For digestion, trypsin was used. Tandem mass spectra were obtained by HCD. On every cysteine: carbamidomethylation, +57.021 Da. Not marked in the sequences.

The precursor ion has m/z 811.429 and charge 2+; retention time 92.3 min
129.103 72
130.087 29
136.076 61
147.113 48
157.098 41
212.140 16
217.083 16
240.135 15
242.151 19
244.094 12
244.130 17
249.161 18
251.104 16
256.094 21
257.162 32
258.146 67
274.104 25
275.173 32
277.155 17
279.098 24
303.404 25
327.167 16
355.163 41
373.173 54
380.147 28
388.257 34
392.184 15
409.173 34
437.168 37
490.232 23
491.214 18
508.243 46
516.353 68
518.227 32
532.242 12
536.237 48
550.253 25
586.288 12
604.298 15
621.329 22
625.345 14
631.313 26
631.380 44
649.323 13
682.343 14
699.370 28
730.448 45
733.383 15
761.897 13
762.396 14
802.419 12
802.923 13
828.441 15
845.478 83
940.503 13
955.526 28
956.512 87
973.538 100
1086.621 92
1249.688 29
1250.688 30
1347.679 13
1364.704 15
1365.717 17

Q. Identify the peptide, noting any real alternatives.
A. VGTDYIQDVDKLQK (very high, 99%)

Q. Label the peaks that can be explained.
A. [(129.10, "a2"), (130.09, "y1-NH3"), (136.08, "imm(Y)"), (147.11, "y1"), (157.10, "b2"), (217.08, "int(TD)"), (240.14, "b3-H2O"), (242.15, "int(IQ)"), (244.09, "int(QD)"), (244.13, "int(DK)"), (249.16, "int(YI-CO)"), (251.10, "int(DY-CO)"), (256.09, "int(GTD-H2O)"), (257.16, "y2-H2O"), (258.15, "b3"), (274.10, "int(GTD)"), (275.17, "y2"), (277.16, "int(YI)"), (279.10, "int(DY)"), (355.16, "b4-H2O"), (373.17, "b4"), (380.15, "int(TDY)"), (388.26, "y3"), (392.18, "int(DYI)"), (437.17, "int(GTDY)"), (508.24, "a5"), (516.35, "y4"), (518.23, "b5-H2O"), (536.24, "b5"), (621.33, "a6"), (625.35, "y10++"), (631.31, "b6-H2O"), (631.38, "y5"), (649.32, "b6"), (730.45, "y6"), (733.38, "y12++"), (761.90, "y13++"), (762.40, "y13++ 13C"), (802.42, "precursor-H2O++"), (802.92, "precursor-NH3++"), (845.48, "y7"), (955.53, "y8-H2O"), (956.51, "y8-NH3"), (973.54, "y8"), (1086.62, "y9"), (1249.69, "y10"), (1250.69, "y10 13C"), (1347.68, "b12"), (1364.70, "y11"), (1365.72, "y11 13C")]

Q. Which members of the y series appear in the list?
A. y1, y2, y3, y4, y5, y6, y7, y8, y9, y10, y11, y12 and y13.

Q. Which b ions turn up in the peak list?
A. b2, b3, b4, b5, b6 and b12.

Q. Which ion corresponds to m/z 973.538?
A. m/z 973.538 = y8; the last 8 residues (QDVDKLQK), charge 1+.

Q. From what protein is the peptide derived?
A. GEO09659p1 (Dmel\CG13220, Q6NP72), residues 139 to 152.